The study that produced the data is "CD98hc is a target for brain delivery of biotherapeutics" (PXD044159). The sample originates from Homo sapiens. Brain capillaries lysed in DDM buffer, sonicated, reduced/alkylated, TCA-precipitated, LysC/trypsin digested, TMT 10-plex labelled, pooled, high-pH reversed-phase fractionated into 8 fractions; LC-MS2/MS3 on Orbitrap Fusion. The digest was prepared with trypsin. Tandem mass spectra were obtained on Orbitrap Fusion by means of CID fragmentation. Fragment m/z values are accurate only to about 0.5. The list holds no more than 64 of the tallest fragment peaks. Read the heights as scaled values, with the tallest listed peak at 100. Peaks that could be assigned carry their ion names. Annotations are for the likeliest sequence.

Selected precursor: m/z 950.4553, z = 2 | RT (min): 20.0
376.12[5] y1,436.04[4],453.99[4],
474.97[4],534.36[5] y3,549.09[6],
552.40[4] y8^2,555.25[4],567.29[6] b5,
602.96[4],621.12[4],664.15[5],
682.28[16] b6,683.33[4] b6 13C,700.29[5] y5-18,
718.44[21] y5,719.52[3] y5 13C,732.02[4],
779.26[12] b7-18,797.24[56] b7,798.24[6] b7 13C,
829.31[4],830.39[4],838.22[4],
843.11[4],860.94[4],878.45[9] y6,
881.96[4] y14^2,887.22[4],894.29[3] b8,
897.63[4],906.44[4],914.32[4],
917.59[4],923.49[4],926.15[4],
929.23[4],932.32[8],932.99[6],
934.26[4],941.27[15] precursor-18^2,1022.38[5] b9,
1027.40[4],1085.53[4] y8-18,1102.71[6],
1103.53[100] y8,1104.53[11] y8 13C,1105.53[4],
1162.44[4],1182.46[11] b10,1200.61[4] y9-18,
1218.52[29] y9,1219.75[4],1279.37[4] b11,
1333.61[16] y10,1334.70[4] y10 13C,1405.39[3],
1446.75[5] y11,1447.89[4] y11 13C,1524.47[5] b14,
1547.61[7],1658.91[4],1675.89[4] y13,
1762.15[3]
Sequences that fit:
- HSQTIDDPQC(cam)PSGTK(tmt) (prob. 99%)
Theoretical neutral mass: 1898.8995 Da | Precursor mass error: -1.8 ppm | Protein match: Collagen alpha-1(IV) chain (COL4A1, P02462) | Protein's organism: Homo sapiens | Precursor neutral mass: 1898.896 Da | Order not fixed by the main ion series: Q3-T4, G13-T14